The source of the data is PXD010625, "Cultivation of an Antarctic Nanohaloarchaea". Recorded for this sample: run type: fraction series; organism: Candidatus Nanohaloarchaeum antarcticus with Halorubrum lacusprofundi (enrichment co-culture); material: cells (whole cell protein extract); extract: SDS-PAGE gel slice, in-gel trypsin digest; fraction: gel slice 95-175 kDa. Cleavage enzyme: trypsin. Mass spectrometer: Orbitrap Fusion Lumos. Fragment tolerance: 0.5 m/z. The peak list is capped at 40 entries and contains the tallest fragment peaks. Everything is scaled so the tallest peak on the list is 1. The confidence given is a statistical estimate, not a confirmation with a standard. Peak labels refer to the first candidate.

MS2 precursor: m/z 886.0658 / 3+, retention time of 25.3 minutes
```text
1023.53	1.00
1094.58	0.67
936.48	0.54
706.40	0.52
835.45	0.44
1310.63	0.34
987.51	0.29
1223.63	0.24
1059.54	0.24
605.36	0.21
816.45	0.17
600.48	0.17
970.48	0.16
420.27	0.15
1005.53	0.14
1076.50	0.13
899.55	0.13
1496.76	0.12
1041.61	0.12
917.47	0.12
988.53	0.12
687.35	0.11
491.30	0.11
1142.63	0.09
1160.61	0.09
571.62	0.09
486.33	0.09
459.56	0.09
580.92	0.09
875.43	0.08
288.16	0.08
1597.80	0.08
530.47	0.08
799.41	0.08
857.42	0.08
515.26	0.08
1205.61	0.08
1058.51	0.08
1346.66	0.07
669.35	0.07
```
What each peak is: 1023.53 y10, 1094.58 y11, 936.48 y9, 706.40 y7, 835.45 y8, 1310.63 y13, 1223.63 y12, 1059.54 b12, 605.36 y6, 816.45 b9, 600.48 b14-H2O^2+, 970.48 b11-H2O, 420.27 y4, 1005.53 y10-H2O, 1076.50 y11-H2O, 899.55 b10-H2O, 1496.76 y15, 1041.61 b12-H2O, 917.47 b10, 687.35 b8, 491.30 y5, 1142.63 b13-H2O, 1160.61 b13, 580.92 b13^2+, 1597.80 y16, 530.47 b12^2+, 799.41 y16^2+, 515.26 b6, 1205.61 y12-H2O, 1346.66 b15, 669.35 b8-H2O
Peptide call: IGGATDTAETAATGESEASTETNASTGR, secure
PTMs: none; Elemental formula: C103H170N32O50; Calculated monoisotopic mass: 2655.1744 Da; Precursor error: +0.5 ppm; Intensity explained: 87%; Backbone bonds with an ion: 16 of 27; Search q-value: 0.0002